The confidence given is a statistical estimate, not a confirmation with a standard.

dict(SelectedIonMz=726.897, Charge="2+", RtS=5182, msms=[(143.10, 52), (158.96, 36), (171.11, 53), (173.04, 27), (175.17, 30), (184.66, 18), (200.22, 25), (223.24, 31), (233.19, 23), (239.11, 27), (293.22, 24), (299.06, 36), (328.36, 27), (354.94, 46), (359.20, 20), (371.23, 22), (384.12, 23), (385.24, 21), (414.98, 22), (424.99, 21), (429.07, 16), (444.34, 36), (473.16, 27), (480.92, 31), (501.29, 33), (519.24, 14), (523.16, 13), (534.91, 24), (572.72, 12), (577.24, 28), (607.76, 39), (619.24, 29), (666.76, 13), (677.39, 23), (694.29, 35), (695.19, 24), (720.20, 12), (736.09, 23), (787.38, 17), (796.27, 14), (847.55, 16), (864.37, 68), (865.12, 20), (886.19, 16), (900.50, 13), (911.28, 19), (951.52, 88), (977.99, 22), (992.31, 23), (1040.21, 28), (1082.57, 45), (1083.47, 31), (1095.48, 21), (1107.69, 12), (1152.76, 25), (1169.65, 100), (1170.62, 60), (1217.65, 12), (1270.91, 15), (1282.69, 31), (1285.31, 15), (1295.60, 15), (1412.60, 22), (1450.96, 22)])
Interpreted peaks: 143.10 a2; 171.11 b2; 175.17 y1; 371.23 b4; 444.34 y4; 677.39 y6-NH3; 694.29 y6; 847.55 y8-NH3; 864.37 y8; 951.52 y9; 1082.57 y10; 1083.47 y10 M+1; 1169.65 y11; 1170.62 y11 M+1; 1282.69 y12
Shortlist:
1. AVLSMSGLSYGVIR (99%)
Modifications: none; Elemental formula: C64H109N17O19S; Intensity explained: 39%; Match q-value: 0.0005; Observed mass: 1451.779 Da; Order not shown by the fragments: A1-V2, G7-L8, S9-Y10, G11-I13

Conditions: Species sampled: Danio rerio. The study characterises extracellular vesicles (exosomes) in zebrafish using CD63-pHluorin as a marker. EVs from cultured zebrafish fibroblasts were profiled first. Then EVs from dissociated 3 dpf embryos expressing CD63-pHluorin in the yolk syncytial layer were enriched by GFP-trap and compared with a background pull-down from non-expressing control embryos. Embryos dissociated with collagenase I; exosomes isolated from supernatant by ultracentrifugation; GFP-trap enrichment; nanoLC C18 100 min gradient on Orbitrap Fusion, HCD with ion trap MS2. Digestion was done with trypsin. Mass spectrometer: LTQ Orbitrap. Fragmentation method: HCD. The fragment scans are low resolution (about ±0.5 m/z).